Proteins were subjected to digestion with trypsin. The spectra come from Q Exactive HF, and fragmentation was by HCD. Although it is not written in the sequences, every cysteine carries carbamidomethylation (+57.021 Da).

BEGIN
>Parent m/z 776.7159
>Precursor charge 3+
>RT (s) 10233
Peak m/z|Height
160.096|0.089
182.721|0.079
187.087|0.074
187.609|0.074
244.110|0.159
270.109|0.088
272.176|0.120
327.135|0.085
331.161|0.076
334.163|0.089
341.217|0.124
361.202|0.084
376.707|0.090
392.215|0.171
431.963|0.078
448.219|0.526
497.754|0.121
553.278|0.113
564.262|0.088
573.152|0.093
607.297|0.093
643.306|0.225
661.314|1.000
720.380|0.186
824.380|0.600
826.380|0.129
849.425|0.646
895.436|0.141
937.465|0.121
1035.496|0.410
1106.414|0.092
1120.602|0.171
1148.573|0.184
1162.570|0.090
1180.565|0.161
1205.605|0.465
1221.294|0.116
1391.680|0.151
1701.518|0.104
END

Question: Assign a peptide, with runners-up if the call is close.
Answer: [Gln->pyro-Glu]-QRPGQGLEWIGWIYPGDGSTK (confident, 99%)

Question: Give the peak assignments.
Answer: 392.215: y4, 564.262: y6, 661.314: y7, 331.161: y7++, 824.380: y8, 937.465: y9, 1180.565: y11, 607.297: b6, 720.380: b7, 849.425: b8, 1035.496: b9, 1148.573: b10, 1205.605: b11, 1391.680: b12, 643.306: y7-H2O, 244.110: int GW, 270.109: int PGD